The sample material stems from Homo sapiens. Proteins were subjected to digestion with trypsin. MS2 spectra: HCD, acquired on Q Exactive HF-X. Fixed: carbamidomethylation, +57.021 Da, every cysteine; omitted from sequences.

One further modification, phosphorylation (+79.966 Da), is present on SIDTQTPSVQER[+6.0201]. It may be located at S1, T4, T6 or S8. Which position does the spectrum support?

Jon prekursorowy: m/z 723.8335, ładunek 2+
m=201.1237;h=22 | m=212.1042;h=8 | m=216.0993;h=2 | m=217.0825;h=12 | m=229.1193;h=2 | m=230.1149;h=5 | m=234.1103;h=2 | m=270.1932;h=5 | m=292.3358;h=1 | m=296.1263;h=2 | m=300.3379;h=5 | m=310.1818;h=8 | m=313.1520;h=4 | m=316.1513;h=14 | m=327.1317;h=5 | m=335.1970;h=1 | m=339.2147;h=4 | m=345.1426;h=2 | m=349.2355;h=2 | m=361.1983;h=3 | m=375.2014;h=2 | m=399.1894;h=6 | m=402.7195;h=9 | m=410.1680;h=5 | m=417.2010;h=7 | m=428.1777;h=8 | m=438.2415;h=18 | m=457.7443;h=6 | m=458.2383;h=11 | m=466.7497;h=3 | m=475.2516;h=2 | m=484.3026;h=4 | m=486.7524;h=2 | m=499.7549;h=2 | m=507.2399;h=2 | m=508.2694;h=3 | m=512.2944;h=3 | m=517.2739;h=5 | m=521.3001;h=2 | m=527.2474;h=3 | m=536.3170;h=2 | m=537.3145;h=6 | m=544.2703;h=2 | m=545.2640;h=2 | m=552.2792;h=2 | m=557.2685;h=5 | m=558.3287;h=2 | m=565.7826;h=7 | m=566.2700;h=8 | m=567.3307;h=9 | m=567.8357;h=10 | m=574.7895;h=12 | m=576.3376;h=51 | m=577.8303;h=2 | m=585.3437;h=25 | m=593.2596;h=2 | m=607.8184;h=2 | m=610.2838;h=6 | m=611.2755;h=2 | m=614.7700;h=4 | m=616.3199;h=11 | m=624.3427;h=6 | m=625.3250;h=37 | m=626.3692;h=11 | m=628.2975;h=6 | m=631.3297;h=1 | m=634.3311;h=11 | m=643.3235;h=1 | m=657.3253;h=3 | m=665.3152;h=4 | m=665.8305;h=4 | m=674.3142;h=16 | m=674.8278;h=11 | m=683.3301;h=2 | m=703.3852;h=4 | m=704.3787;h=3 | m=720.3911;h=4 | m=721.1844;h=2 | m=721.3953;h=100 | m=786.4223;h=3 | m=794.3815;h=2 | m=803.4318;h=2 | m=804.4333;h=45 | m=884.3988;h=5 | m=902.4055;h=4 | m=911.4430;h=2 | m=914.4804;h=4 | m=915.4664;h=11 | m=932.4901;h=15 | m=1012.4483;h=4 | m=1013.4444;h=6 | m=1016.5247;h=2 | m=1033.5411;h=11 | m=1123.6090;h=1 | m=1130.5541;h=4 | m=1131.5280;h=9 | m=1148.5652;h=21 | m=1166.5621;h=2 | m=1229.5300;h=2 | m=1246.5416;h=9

The site of modification is T6; the peptide is SIDTQT[+79.9663]PSVQER[+6.0201]. A fit to b4 at 417.2010, b5 at 545.2640 and y7 at 902.4055 is obtained with T6 and not with T4. There is a fit between y6^2 at 361.1983, y5 at 624.3427 and y6 at 721.3953 and T6, and none between y6^2 at 361.1983, y5 at 624.3427 and y6 at 721.3953 and S8. T6, not S1, is consistent with b2 at 201.1237, b3 at 316.1513 and y9 at 1131.5280.

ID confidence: 0.99
Fragment matches: y2 (310.1818), y3 (438.2415), y4 (537.3145), y5 (624.3427), y6 (721.3953), y6^2 (361.1983), y7 (902.4055), y9 (1131.5280), y9^2 (566.2700), y10 (1246.5416), b2 (201.1237), b3 (316.1513), b4 (417.2010), b5 (545.2640), y6-18 (703.3852), y6-17 (704.3787), y7-98 (804.4333), y7-18 (884.3988), y7-98^2 (402.7195), y8-98 (932.4901), y8-18 (1012.4483), y8-17 (1013.4444), y8-98^2 (466.7497), y9-98 (1033.5411), y9-98^2 (517.2739), y10-98 (1148.5652), y10-17 (1229.5300), y10-98^2 (574.7895), y10-18^2 (614.7700), y11-98^2 (631.3297), b4-18 (399.1894), b5-18 (527.2474), b6-98 (628.2975), b9-98 (911.4430), internal-TQ-18 (212.1042), internal-DT (217.0825), internal-ID (229.1193), internal-TQ (230.1149), internal-DTQ-18 (327.1317), internal-DTQ (345.1426)